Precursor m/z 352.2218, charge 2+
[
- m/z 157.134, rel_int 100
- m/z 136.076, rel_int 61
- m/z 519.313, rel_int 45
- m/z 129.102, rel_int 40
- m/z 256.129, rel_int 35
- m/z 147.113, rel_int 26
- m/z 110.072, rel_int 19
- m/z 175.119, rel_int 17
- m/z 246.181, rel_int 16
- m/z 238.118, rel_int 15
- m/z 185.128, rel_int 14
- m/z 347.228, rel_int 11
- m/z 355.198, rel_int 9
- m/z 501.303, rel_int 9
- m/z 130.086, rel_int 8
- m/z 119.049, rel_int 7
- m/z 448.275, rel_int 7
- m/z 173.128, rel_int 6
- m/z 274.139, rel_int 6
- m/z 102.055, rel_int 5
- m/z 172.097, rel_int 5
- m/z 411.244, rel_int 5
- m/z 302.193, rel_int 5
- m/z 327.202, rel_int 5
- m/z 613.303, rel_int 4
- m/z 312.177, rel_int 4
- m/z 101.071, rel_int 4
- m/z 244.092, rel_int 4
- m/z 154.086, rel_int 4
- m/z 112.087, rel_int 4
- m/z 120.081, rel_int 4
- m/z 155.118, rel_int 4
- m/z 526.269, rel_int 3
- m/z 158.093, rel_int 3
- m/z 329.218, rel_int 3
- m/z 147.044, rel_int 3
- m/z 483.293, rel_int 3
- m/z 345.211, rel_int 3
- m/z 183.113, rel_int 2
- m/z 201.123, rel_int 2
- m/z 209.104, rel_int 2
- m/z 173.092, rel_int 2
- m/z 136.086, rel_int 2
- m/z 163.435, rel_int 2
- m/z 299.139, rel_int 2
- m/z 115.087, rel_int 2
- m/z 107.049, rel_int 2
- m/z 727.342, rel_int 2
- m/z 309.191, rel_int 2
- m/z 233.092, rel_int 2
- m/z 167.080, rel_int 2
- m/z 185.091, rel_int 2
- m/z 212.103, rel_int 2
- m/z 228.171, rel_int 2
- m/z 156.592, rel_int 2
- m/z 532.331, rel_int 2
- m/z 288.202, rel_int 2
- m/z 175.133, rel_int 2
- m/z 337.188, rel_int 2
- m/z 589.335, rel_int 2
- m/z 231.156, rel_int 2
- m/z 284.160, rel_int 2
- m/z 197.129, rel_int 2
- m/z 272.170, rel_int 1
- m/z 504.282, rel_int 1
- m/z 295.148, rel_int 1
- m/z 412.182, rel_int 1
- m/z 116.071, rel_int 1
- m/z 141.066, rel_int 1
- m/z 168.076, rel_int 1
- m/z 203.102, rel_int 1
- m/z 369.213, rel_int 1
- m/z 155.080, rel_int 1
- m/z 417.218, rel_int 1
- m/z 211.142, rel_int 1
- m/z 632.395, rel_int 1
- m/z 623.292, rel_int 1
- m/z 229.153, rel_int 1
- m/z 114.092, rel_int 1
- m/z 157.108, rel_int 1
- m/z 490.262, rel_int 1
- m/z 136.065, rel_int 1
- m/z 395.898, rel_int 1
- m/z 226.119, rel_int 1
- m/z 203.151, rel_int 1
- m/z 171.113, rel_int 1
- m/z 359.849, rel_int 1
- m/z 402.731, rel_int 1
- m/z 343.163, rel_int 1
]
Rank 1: AIATTVK
Match probability: 99%
Other contenders: -
Modified residues: none
Chemical formula: C31H58N8O10
Monoisotopic mass: 702.4276 Da
Precursor mass error: +2.1 ppm
Bond coverage: 6 of 6
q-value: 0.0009
Taxon: Sus scrofa
Order taken from the database: none
Peak annotations: 147.113 (y1), 246.181 (y2), 347.228 (y3), 448.275 (y4), 519.313 (y5), 632.395 (y6), 185.128 (b2), 129.102 (y1-H2O), 130.086 (y1-NH3), 229.153 (y2-NH3), 329.218 (y3-H2O), 501.303 (y5-H2O), 157.134 (a2), 228.171 (a3), 155.080 (internal-AT-H2O), 173.092 (internal-AT), 173.128 (internal-TV-CO), 183.113 (internal-TV-H2O), 185.091 (internal-TT-H2O), 201.123 (internal-TV), 203.102 (internal-TT), 256.129 (internal-ATT-H2O), 274.139 (internal-ATT)

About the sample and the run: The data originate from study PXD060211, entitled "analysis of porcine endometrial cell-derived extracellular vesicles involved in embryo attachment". In terms of species, the sample is from Sus scrofa domesticus. Sample conditions: strain: primary endometrial cells; material: extracellular vesicles from cell culture medium; medium: DMEM without fetal bovine serum. Digest: trypsin. MS/MS acquired on Q Exactive.